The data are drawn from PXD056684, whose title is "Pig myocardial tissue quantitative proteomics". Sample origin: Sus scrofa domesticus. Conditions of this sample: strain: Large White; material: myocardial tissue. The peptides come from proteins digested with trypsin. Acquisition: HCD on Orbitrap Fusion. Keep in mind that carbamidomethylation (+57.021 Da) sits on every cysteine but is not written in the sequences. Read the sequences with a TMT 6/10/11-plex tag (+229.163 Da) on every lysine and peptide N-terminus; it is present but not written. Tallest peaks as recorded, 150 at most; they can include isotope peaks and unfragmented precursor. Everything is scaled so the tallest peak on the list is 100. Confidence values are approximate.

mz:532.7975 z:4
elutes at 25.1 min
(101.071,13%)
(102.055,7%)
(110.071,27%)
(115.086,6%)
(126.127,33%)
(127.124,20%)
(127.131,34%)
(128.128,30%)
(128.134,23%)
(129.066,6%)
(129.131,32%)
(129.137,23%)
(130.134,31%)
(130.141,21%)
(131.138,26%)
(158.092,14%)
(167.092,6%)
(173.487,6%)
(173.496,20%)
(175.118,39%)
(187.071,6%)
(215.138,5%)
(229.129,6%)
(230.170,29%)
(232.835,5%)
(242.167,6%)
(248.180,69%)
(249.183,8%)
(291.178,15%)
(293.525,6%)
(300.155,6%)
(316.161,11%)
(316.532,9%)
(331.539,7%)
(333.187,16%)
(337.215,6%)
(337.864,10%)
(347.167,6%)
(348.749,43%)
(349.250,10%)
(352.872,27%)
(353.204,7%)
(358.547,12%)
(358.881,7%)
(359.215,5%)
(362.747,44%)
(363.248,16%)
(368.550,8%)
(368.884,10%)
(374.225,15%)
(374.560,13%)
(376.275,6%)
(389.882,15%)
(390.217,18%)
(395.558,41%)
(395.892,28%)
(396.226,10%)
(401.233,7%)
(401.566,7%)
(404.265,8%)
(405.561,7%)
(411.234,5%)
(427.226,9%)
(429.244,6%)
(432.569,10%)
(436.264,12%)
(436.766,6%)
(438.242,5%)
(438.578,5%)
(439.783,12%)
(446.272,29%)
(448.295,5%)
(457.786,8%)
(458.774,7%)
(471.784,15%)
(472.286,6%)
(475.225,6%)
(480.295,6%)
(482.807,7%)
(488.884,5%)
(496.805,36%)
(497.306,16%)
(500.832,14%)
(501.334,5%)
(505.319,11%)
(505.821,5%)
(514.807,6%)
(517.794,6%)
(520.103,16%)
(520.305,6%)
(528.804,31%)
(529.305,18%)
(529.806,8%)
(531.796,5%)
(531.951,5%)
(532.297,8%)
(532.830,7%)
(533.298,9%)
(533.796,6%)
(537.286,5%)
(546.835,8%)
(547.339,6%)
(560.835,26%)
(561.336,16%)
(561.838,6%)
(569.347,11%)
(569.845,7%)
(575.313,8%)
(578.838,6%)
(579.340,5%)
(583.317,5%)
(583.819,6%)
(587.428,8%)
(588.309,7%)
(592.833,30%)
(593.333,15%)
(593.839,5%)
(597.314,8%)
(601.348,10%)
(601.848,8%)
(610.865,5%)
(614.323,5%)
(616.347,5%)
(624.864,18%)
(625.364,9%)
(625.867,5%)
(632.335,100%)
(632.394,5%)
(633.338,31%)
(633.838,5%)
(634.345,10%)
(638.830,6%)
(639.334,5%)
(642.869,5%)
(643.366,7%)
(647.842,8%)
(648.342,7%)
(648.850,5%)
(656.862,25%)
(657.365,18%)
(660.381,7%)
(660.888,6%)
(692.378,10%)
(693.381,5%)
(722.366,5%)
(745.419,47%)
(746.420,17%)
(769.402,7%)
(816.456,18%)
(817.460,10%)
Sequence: KHM[+15.9949]ANQQALGELSAR (confident)
Modified residues: oxidation on M3; Molecular formula: C84[13C]8H156N26[15N]2O27S; Calculated monoisotopic mass: 2127.1625 Da; Share of listed intensity explained: 57%; Bond coverage: 13 of 14; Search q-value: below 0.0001; Observed mass: 2127.161 Da
Fragment ions:
y1 175.118
y3 333.187
y4 446.272
y5 575.313
y6 632.335
y7 745.419
y8 816.456
b1 587.428
b2²⁺ 362.747
b2³⁺ 242.167
b3²⁺ 436.264
b3³⁺ 291.178
b4²⁺ 471.784
b5²⁺ 528.804
b5³⁺ 352.872
b6²⁺ 592.833
b6³⁺ 395.558
b7²⁺ 656.862
b7³⁺ 438.242
b8²⁺ 692.378
y1-NH3 158.092
y2-NH3 229.129
y3-NH3 316.161
y4-NH3 429.244
y6-H2O 614.323
int GE 187.071
int LGE 300.155
imm. Q 101.071
imm. E 102.055
imm. H 110.071
whole tag 230.170
tag reporter 126.127
tag reporter 127.124
tag reporter 127.131
tag reporter 128.128
tag reporter 128.134
tag reporter 129.131
tag reporter 129.137
tag reporter 130.134
tag reporter 130.141
tag reporter 131.138
b5³⁺ isotope 353.204
b2²⁺ isotope 363.248
b6³⁺ isotope 395.892
b6³⁺ 2nd isotope 396.226
b3²⁺ isotope 436.766
b7³⁺ isotope 438.578
b4²⁺ isotope 472.286
b5²⁺ isotope 529.305
b5²⁺ 2nd isotope 529.806
b6²⁺ isotope 593.333
b6²⁺ 2nd isotope 593.839
y6 isotope 633.338
y6 2nd isotope 634.345
b7²⁺ isotope 657.365
y7 isotope 746.420
y8 isotope 817.460